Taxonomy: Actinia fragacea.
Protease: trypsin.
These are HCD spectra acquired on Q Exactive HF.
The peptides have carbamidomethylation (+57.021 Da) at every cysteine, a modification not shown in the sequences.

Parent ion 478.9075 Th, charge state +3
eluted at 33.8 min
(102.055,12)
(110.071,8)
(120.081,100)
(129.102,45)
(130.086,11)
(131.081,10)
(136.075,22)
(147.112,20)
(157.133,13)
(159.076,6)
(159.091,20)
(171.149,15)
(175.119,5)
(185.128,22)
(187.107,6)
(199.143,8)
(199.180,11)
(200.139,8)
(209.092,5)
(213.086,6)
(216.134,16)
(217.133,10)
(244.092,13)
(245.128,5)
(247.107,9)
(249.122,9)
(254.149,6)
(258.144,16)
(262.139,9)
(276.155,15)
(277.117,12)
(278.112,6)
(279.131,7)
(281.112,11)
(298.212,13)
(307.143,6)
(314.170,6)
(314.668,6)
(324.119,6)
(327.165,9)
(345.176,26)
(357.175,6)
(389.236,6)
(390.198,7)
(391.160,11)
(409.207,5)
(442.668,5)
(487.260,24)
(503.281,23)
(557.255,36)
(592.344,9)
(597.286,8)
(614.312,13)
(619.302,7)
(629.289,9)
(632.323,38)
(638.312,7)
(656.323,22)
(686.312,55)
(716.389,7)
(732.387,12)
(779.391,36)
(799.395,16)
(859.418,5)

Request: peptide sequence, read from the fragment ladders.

A neutral mass of 1433.701 Da follows from the precursor at m/z 478.9075 with charge 3+.

Starting from water plus a proton (19.018), the y series reads from the C-terminus:
y1 147.112: +128.094 = K
y2 276.155: +129.043 = E
y3 389.236: +113.081 = L/I
y4 503.281: +114.045 = N
y5 632.323: +129.042 = E
y6 779.391: +147.068 = F
What is left from the last y ion to MH+: 655.32 = residues left unassigned

Starting from a proton (1.007), the b series reads from the N-terminus:
b2 216.134: +215.127 = perhaps K + S (order unknown)
b3 345.176: +129.042 = E
b5 557.255: +212.079 = perhaps D + P (order unknown)
b6 656.323: +99.068 = V

Combined: {215.127}E{212.079}VFENLEK. These steps give only the mass of each gap. L is written for L/I.

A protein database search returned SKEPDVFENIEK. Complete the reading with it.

215.127: SK, 215.127 by calculation
212.079: PD, 212.080 by calculation
Total: 1433.704 Da calculated, 1433.701 Da from the precursor.

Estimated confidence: confident, 99%
Fragment ions: {"y1 +K": 147.112, "y2 +E": 276.155, "y3 +I": 389.236, "y4 +N": 503.281, "y5 +E": 632.323, "y6 +F": 779.391, "y6²⁺": 390.198, "b2 +SK": 216.134, "b3 +E": 345.176, "b5 +PD": 557.255, "b5²⁺": 279.131, "b6 +V": 656.323, "y1-H2O": 129.102, "y1-NH3": 130.086, "y2-H2O": 258.144, "y5-H2O": 614.312, "b3-H2O": 327.165, "b6-H2O": 638.312, "int. PD": 213.086, "int. EN": 244.092, "int. FE-CO": 249.122, "int. FE": 277.117, "int. ENI": 357.175, "int. FEN": 391.160, "immonium E": 102.055, "immonium F": 120.081}